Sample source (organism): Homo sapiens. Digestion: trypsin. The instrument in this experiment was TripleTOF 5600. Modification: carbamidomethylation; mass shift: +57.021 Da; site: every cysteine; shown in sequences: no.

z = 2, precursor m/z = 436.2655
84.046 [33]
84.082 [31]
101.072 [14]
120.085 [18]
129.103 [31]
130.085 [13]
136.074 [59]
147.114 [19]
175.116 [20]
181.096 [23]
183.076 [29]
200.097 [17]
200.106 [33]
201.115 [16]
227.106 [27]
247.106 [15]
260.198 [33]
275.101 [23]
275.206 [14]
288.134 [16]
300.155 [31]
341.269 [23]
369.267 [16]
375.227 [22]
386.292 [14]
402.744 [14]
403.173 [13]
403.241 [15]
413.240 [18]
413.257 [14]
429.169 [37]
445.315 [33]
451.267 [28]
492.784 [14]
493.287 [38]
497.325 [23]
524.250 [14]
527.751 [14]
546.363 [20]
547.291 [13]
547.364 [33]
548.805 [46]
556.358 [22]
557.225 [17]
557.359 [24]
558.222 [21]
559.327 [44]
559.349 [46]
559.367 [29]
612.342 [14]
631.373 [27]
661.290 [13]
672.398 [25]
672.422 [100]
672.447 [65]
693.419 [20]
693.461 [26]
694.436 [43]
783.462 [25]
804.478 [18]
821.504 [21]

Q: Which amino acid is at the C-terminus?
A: Lysine, written K.

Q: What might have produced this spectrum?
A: AQIAIDIK
Match probability: 99%
Alternatives: n/a

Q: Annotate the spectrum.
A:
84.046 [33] [Q-NH3 immonium]
84.082 [31] [K-NH3 immonium]
101.072 [14] [Q immonium]
120.085 [18] [none]
129.103 [31] [y1-H2O]
130.085 [13] [y1-NH3]
136.074 [59] [none]
147.114 [19] [y1]
175.116 [20] [none]
181.096 [23] [none]
183.076 [29] [b2-NH3]
200.097 [17] [none]
200.106 [33] [b2]
201.115 [16] [none]
227.106 [27] [none]
247.106 [15] [none]
260.198 [33] [y2]
275.101 [23] [none]
275.206 [14] [none]
288.134 [16] [none]
300.155 [31] [int AID]
341.269 [23] [none]
369.267 [16] [none]
375.227 [22] [y3]
386.292 [14] [none]
402.744 [14] [none]
403.173 [13] [none]
403.241 [15] [none]
413.240 [18] [int IAID]
413.257 [14] [none]
429.169 [37] [none]
445.315 [33] [none]
451.267 [28] [none]
492.784 [14] [none]
493.287 [38] [none]
497.325 [23] [none]
524.250 [14] [none]
527.751 [14] [none]
546.363 [20] [none]
547.291 [13] [none]
547.364 [33] [none]
548.805 [46] [none]
556.358 [22] [none]
557.225 [17] [none]
557.359 [24] [none]
558.222 [21] [none]
559.327 [44] [none]
559.349 [46] [y5]
559.367 [29] [none]
612.342 [14] [b6]
631.373 [27] [none]
661.290 [13] [none]
672.398 [25] [none]
672.422 [100] [none]
672.447 [65] [none]
693.419 [20] [none]
693.461 [26] [none]
694.436 [43] [none]
783.462 [25] [y7-NH3]
804.478 [18] [none]
821.504 [21] [none]